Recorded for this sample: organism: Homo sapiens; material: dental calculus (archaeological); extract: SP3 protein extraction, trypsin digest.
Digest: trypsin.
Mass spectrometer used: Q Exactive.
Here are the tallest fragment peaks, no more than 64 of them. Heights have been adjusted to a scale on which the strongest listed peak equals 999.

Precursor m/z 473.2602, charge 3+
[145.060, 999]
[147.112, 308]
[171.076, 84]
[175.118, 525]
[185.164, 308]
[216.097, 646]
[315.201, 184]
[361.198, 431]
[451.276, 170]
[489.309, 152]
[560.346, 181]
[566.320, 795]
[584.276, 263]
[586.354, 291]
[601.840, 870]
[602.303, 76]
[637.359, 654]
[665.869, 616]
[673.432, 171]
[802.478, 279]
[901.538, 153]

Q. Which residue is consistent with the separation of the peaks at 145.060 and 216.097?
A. The difference is 71.037, which corresponds to alanine (A), residue mass 71.037.

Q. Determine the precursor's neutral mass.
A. 1416.759 Da, i.e. (m/z − 1.00728) × 3.

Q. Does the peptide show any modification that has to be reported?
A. Negative.

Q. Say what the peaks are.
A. 147.11: y1 +K | 560.35: y4 +KER | 673.43: y5 +L | 802.48: y6 +E | 901.54: y7 +V | 451.28: y7++ | 566.32: y9++ +TE | 601.84: y10++ +A | 637.36: y11++ +A | 665.87: y12++ +G | 145.06: b2 +SG | 216.10: b3 +A

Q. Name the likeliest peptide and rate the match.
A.
- SGAATEVELKERK, 99%

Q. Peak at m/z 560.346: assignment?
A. For m/z 560.346, the assignment is y4: the last 4 residues (KERK), charge 1+.

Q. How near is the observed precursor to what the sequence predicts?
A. We calculate m/z 473.2597, so the error is +1.1 ppm.

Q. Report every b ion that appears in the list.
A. b2 and b3.

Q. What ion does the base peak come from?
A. The peak at m/z 145.060 is b2: the first 2 residues (SG), charge 1+.